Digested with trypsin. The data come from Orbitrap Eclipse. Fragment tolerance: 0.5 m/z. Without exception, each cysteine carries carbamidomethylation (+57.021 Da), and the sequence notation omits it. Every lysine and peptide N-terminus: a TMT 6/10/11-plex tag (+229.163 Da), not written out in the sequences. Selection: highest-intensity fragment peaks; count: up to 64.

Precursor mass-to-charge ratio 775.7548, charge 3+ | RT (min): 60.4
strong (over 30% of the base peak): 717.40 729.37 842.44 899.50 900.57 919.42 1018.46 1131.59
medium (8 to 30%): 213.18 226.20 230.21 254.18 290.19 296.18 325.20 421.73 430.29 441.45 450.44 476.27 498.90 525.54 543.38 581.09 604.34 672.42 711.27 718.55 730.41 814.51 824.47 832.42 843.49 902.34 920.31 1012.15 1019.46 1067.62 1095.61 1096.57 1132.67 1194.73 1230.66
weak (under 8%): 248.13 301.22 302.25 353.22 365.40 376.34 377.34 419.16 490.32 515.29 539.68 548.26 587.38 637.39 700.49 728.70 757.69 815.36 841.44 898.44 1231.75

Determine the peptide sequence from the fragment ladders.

The 3+ precursor ion, m/z 775.7548, has neutral mass 2324.243 Da.

With water plus a proton (19.018) as the starting point, the y ladder from the C-terminus reads:
y2 290.19: +271.17 = possibly D + R (order not shown)
y3 419.16: +128.97 = E
y4 476.27: +57.11 = G
y5 604.34: +128.07 = Q
y6 717.40: +113.06 = L/I
y7 832.42: +115.02 = D
y8 919.42: +87.00 = S
y9 1018.46: +99.04 = V
y10 1131.59: +113.13 = L/I
y11 1230.66: +99.07 = V
Taking the last y ion from MH+ leaves 1094.59 = residues not identified by this step

b ladder as read from the N-terminus, with a proton (1.007) as the base:
b1 301.22: +300.21 = A with the terminal +229.16
b2 430.29: +129.07 = E
b3 543.38: +113.09 = L/I
b4 672.42: +129.04 = E
b5 729.37: +56.95 = G
b6 842.44: +113.07 = L/I
b7 899.50: +57.06 = G
b9 1095.61: +196.11 = possibly P + V (order not shown)
b10 1194.73: +99.12 = V

These steps get as far as AELEGLG{196.11}VLVSDLQGE{271.17}, leaving the gaps open. Any L could be I.

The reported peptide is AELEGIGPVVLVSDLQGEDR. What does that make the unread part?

Gap 196.11 -> PV (196.121)
Gap 271.17 -> DR (271.128)
Its calculated mass is 2324.243 Da, and the precursor gives 2324.243.

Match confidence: very high
Ion assignments: y(2) at 290.19; y(3) at 419.16; y(4) at 476.27; y(5) at 604.34; y(6) at 717.40; y(7) at 832.42; y(8) at 919.42; y(9) at 1018.46; y(10) at 1131.59; y(11) at 1230.66; b(1) at 301.22; b(2) at 430.29; b(3) at 543.38; b(4) at 672.42; b(5) at 729.37; b(6) at 842.44; b(6)^2+ at 421.73; b(7) at 899.50; b(7)^2+ at 450.44; b(9) at 1095.61; b(10) at 1194.73; y(8)-NH3 at 902.34; b(6)-H2O at 824.47; a(3) at 515.29; a(6) at 814.51; y(6) M+1 at 718.55; b(5) M+1 at 730.41; b(6) M+1 at 843.49; b(7) M+1 at 900.57; y(8) M+1 at 920.31; y(9) M+1 at 1019.46; b(9) M+1 at 1096.57; y(10) M+1 at 1132.67; y(11) M+1 at 1231.75